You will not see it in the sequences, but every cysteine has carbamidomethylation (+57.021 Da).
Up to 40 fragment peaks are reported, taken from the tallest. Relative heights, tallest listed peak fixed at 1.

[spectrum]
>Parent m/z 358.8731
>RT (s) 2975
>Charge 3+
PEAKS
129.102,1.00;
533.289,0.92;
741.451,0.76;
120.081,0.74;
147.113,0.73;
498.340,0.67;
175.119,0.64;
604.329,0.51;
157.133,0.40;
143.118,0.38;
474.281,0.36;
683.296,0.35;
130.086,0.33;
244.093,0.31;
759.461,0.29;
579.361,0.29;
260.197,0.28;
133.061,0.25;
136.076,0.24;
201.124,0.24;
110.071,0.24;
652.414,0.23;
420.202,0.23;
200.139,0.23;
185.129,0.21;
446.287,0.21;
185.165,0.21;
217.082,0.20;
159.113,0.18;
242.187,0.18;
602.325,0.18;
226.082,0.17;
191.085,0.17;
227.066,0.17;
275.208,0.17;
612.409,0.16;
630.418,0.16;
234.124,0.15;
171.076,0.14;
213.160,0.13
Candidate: ESVEELIKK (very high)
Modified residues: none | Elemental formula: C47H83N11O17 | Error: +0.6 ppm | Cleavages seen: 5 of 8 | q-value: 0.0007
Interpreted peaks:
  129.10 y1-H2O
  741.45 y6-H2O
  147.11 y1
  130.09 y1-NH3
  759.46 y6
  217.08 b2
  275.21 y2
  612.41 y5-H2O
  630.42 y5

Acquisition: Digest: trypsin. Tandem mass spectra were obtained on Orbitrap Exploris 480.